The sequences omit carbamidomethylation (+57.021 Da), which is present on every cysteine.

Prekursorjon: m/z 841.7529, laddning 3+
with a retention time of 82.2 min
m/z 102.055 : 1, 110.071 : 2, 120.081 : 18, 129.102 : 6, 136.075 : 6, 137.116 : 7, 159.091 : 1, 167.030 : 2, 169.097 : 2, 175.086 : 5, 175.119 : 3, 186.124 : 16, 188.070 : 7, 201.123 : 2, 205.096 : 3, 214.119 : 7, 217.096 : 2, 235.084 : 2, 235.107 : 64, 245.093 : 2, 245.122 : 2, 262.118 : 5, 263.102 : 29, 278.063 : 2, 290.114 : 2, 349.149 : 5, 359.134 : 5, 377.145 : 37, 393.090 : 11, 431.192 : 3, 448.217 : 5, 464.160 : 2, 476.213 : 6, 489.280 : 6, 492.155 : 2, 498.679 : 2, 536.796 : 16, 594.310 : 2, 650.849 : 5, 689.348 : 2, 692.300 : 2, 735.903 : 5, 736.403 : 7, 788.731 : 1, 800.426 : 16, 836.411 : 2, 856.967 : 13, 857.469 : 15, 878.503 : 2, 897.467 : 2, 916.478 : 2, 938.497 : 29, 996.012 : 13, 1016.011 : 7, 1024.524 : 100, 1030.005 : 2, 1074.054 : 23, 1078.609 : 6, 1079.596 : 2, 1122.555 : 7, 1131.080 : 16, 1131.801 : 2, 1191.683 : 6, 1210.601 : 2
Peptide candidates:
  DFNVGDYIQ[+0.9840]AVLDRNLAENISR | 99%
Elemental formula: C109H171N31O38; Calculated mass: 2522.2401 Da; From protein: Glycogen phosphorylase, liver form (PYGL, P06737); Location: 257-278; Neutral mass: 2522.237 Da; Order not fixed by the main ion series: D1-F2, A10-V11, N15-E18, N19-S21
What each peak is: y18++ (1024.524); a2 (235.107); b3 (377.145); y16++ (938.497); b2 (263.102); y19++ (1074.054); imm. F (120.081); y9++ (536.796); y20++ (1131.080); internal NV-CO (186.124); y14++ (800.426); y15++ iso1 (857.469); y17++ (996.012); y15++ (856.967); y13++ iso1 (736.403); internal NV (214.119); b20-H2O++ (1122.555); y18-NH3++ (1016.011); b4 (476.213); imm. Y (136.075); y4 (489.280); a4 (448.217); y11++ (650.849); internal FN (262.118); y13++ (735.903); a3 (349.149); b3-H2O (359.134); y1 (175.119); y10++ (594.310); b2-H2O (245.093); y8 (916.478); y2-NH3 (245.122); internal IS (201.123); imm. E (102.055)

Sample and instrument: The sample comes from Homo sapiens. Conditions of this sample: material: cell lysate; method: SILAC, Q Exactive; silac pair: MCF-10A vs MCF-7. The digestion used trypsin. Fragmentation = HCD.